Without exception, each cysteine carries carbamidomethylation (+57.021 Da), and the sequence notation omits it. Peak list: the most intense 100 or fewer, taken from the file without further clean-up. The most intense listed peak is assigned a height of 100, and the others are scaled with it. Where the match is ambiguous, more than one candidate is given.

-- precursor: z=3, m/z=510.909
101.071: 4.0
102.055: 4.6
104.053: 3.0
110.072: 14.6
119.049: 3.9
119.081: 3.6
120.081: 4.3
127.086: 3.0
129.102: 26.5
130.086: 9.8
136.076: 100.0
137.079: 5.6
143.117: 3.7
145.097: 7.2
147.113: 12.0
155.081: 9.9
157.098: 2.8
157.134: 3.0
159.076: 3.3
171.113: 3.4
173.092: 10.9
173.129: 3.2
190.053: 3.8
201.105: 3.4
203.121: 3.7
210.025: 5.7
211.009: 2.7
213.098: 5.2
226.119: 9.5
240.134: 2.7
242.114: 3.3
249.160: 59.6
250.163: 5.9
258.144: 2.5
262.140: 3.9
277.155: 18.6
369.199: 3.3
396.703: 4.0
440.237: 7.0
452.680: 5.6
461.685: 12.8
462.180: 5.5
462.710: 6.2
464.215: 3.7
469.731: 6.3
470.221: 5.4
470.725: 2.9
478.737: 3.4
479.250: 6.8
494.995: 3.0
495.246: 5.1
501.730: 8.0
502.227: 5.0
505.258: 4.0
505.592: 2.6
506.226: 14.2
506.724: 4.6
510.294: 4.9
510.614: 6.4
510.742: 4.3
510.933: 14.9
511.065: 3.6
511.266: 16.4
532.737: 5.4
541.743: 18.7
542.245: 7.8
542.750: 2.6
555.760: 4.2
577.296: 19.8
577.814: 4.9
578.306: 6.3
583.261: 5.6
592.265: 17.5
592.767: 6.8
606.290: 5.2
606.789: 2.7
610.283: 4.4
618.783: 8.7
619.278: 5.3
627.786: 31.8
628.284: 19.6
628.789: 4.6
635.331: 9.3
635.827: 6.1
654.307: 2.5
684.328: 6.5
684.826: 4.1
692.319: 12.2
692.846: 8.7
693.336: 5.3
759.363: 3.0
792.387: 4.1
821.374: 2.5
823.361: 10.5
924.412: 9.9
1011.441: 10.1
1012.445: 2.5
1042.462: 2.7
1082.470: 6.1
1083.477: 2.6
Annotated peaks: 104.053 M immonium, 110.072 H immonium, 136.076 Y immonium, 137.079 Y immonium M+1, 145.097 int. AT-28, 155.081 int. AT-18, 159.076 int. AS, 173.092 int. AT, 213.098 y2, 249.160 a2, 250.163 a2 M+1, 277.155 b2, 369.199 y3, 440.237 y4, 462.710 y8(2+), 506.226 y9(2+), 506.724 y9(2+) M+1, 532.737 y10-18(2+), 541.743 y10(2+), 542.245 y10(2+) M+1, 542.750 y10(2+) M+2, 577.296 y5, 583.261 y11-18(2+), 592.265 y11(2+), 592.767 y11(2+) M+1, 618.783 y12-18(2+), 627.786 y12(2+), 628.284 y12(2+) M+1, 628.789 y12(2+) M+2, 684.328 y13(2+), 684.826 y13(2+) M+1, 692.319 y6, 823.361 y7, 924.412 y8, 1011.441 y9, 1012.445 y9 M+1, 1082.470 y10, 1083.477 y10 M+1
Peptide call: YLATASTMDHARHG (firm)
Modified residues: none | Formula: C64H99N21O21S | Calculated mass: 1529.7045 Da | Share of listed intensity explained: 59% | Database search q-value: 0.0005 | Precursor neutral mass: 1529.705 Da | Order taken from the database: H13-G14

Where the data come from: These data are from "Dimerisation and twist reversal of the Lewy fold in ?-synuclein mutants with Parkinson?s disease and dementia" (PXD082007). Sample origin: Homo sapiens. Experimental condition: material: brain; extract: sarkosyl-insoluble fraction; clinical group: Parkinson's disease; method: label-free LC-MS/MS, Q Exactive Plus. Digest: trypsin. Which fragmentation method? HCD.